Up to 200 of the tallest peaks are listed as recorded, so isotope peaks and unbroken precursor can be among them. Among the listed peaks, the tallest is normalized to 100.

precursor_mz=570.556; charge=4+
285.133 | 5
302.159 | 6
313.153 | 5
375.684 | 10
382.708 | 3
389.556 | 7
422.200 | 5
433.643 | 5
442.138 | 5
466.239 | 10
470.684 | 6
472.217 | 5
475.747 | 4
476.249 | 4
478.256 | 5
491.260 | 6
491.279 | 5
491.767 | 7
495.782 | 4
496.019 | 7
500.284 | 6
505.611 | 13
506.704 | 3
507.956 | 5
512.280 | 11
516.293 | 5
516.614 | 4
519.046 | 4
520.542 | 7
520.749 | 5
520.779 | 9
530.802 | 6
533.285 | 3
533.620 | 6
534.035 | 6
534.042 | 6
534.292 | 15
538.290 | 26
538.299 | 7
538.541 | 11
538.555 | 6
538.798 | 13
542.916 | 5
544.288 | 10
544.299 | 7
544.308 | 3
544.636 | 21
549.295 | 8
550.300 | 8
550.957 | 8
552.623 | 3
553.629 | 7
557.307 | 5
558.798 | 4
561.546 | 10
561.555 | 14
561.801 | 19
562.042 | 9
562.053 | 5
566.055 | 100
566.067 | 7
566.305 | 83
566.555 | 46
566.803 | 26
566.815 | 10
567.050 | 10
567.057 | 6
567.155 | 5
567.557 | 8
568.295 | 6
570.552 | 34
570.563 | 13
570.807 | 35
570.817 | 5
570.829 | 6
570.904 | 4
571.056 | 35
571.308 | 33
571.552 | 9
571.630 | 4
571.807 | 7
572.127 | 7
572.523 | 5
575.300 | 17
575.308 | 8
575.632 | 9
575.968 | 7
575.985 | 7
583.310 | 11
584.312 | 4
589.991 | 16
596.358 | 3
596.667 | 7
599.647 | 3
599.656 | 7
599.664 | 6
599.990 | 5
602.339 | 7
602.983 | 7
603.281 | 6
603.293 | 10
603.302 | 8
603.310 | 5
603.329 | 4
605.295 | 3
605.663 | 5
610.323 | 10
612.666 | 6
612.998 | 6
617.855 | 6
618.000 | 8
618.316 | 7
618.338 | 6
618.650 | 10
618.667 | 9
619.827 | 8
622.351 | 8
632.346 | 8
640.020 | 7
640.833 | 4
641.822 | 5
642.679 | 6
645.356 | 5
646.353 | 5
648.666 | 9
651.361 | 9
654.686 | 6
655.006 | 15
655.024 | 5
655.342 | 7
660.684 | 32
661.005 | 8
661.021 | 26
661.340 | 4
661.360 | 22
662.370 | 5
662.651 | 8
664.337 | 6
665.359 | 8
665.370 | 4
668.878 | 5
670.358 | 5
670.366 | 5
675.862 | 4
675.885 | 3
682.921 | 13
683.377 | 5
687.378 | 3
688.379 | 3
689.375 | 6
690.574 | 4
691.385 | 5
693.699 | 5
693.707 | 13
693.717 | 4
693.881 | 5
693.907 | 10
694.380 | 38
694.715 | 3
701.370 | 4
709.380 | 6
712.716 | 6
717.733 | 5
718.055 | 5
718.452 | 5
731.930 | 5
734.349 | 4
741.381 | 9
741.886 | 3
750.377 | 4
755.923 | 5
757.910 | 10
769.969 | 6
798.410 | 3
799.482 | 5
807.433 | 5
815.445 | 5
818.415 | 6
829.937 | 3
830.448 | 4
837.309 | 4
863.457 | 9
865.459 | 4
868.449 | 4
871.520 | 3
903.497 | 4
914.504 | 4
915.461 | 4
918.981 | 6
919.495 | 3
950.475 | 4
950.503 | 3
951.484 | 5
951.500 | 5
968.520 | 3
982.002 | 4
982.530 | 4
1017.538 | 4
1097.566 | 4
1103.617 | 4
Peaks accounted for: y3 at 466.239, y4 at 603.302, y5 at 750.377, y5^2 at 375.684, y6 at 863.457, y7 at 950.475, y7^2 at 475.747, y9^2 at 583.310, y14^3 at 575.300, y15^3 at 618.000, y16^3 at 660.684, y17^3 at 693.707, y18^4 at 538.290, b9^2 at 500.284, b12^2 at 665.359, y16-NH3^2 at 982.002, b5-H2O at 538.299, b9-NH3 at 982.530, b9-H2O^2 at 491.279, b9-NH3^2 at 491.767, b10-NH3 at 1097.566, b15-H2O^2 at 829.937, b15-NH3^2 at 830.448, p-H2O^4 at 566.055, p^4 at 570.552, y7^2+i at 476.249, y18^4+i at 538.541, p-H2O^4+i at 566.305, p-H2O^4+2i at 566.555, p-H2O^4+3i at 566.803, p^4+i at 570.807, y14^3+i at 575.632, y14^3+2i at 575.968, y15^3+i at 618.338, y15^3+2i at 618.667, y16^3+i at 661.021, y16^3+2i at 661.360
Best candidate: EAVQKSRTVDSKSLFHYRQ
Estimated confidence: 0.99
Modified residues: none | Chemical formula: C99H159N31O31 | Explained intensity: 36% | Bonds covered: 12 of 18 | Protein match: Carbamoyl-phosphate synthase [ammonia], mitochondrial (Cps1, Q8C196) | Residues: 1475-1493 | Taxon: Mus musculus | Measured neutral mass: 2278.195 Da

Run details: The sample comes from Mus musculus. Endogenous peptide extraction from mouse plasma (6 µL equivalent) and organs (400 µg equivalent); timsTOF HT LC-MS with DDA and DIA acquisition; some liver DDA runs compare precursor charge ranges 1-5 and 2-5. The sample: material: liver; extract: endogenous peptide extract. Protease: none. Measurements were performed with timsTOF HT as the instrument.